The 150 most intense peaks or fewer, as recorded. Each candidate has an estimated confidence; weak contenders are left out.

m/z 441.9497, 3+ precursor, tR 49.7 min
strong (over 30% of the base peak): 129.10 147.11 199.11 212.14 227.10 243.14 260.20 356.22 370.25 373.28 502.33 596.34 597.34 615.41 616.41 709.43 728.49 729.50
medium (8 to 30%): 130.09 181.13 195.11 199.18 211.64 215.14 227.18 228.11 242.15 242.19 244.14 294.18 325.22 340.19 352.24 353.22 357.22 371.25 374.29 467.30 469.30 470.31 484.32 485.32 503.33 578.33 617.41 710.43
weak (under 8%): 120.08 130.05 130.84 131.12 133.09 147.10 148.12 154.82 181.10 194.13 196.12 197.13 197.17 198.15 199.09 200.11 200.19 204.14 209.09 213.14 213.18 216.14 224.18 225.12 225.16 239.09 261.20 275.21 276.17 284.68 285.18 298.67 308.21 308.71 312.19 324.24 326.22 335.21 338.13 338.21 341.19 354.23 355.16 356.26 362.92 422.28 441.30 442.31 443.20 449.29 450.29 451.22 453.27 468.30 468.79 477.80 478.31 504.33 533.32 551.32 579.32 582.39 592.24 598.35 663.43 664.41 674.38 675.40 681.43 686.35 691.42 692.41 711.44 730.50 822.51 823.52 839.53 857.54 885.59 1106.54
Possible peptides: {"KIQPEILELIK": "99%"}
PTMs: none | Theoretical neutral mass: 1322.8173 Da | Backbone bonds with an ion: 9 of 10 | Precursor neutral mass: 1322.827 Da
Peak assignments:
615.41: y5
596.34: b5
370.25: b3
356.22: EIL internal
243.14: EI internal
502.33: y4
728.49: y6
616.41: y5 13C
227.10: PE internal
709.43: b6
147.11: y1
260.20: y2
129.10: y1-H2O
199.11: PE-CO internal
597.34: b5 13C
373.28: y3
729.50: y6 13C
352.24: b3-H2O
469.30: ILEL internal
503.33: y4 13C
484.32: y4-H2O
130.09: y1-NH3
215.14: EI-CO internal
340.19: PEI internal
199.18: IL-CO internal
371.25: b3 13C
710.43: b6 13C
244.14: EI internal 13C
357.22: EIL internal 13C
353.22: b3-NH3
242.15: IQ internal
227.18: IL internal
242.19: b2
374.29: y3 13C
578.33: b5-H2O
485.32: y4-H2O 13C
617.41: y5 13C2
470.31: ILEL internal 13C
228.11: PE internal 13C
338.21: EIL-H2O internal
298.67: b5 2+
839.53: y7-H2O
579.32: b5-NH3
730.50: y6 13C2
449.29: b4-H2O
261.20: y2 13C
598.35: b5 13C2
691.42: b6-H2O
478.31: y8 2+ 13C
504.33: y4 13C2
225.12: EI-H2O internal
148.12: y1 13C
355.16: QPE internal
477.80: y8 2+
224.18: b2-H2O
216.14: EI-CO internal 13C
681.43: a6
822.51: b7
857.54: y7
209.09: PE-H2O internal
468.79: y8-H2O 2+
453.27: PEIL internal
200.11: PE-CO internal 13C
308.21: y5 2+
450.29: b4-H2O 13C
341.19: PEI internal 13C
533.32: y9-NH3 2+
823.52: b7 13C
200.19: IL-CO internal 13C
225.16: b2-NH3

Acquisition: Material from Homo sapiens was analysed. Which fragmentation method? HCD.